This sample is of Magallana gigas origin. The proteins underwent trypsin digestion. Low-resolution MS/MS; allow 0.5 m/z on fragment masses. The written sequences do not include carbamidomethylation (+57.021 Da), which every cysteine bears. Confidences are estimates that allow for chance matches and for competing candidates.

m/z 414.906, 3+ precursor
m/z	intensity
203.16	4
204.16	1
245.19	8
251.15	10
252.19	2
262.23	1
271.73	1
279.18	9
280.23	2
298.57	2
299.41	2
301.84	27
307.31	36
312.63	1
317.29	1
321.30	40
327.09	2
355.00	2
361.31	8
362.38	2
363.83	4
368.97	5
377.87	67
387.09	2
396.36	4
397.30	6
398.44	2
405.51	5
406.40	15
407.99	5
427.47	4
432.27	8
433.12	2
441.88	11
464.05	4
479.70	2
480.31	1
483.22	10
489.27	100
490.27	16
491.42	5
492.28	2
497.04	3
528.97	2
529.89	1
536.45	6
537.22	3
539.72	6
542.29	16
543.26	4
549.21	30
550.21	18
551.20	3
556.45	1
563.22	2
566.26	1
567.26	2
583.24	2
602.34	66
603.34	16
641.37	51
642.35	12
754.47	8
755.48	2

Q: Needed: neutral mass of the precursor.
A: 1241.696 Da, which is the difference m/z − 1.00728 multiplied by 3.

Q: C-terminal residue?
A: Lysine, i.e. K.

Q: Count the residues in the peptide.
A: The peptide has 12 residues.

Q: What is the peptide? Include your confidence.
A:
1. KGIQDVLGAVDK | secure, 99%

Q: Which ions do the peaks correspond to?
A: 301.84 -> y6^2, 321.30 -> b6^2, 361.31 -> y3, 362.38 -> y3 iso1, 377.87 -> b7^2, 406.40 -> b8^2, 432.27 -> y4, 433.12 -> y4 iso1, 441.88 -> b9^2, 489.27 -> y5, 490.27 -> y5 iso1, 542.29 -> b5, 543.26 -> b5 iso1, 549.21 -> b11^2, 602.34 -> y6, 603.34 -> y6 iso1, 641.37 -> b6, 642.35 -> b6 iso1, 754.47 -> b7, 755.48 -> b7 iso1

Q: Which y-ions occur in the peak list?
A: y3, y4, y5 and y6.